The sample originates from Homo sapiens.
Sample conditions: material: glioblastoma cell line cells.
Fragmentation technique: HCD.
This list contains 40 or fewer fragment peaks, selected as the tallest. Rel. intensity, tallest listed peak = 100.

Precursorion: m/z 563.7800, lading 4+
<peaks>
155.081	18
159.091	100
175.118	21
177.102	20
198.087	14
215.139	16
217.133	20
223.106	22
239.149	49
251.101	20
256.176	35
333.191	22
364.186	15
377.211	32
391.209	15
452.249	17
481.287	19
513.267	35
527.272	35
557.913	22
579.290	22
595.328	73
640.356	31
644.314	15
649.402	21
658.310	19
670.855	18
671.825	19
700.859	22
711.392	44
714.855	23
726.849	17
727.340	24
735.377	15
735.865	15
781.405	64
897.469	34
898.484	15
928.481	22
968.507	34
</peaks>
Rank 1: VRPQNWQDC(+57.02)VAWALGHWK with an M+1 precursor (high, 90%)
Modifications: carbamidomethylation on C9
Calculated mass: 2250.0905 Da
Explained intensity: 56%
Organism: Homo sapiens
Measured neutral mass: 2251.091 Da (M+1 peak)
Residues whose order the peaks leave open: V1-R2, P3-Q4, D8-V10, G15-H16, W17-K18
Peak annotations:
159.09,imm(W)
239.15,b2-NH3
256.18,b2
333.19,y2
391.21,b6²⁺
481.29,b4
527.27,y4
595.33,b5
640.36,y5
671.83,y11²⁺
711.39,y6
726.85,y12-H2O²⁺
727.34,y12-NH3²⁺
781.41,b6
897.47,y7
968.51,y8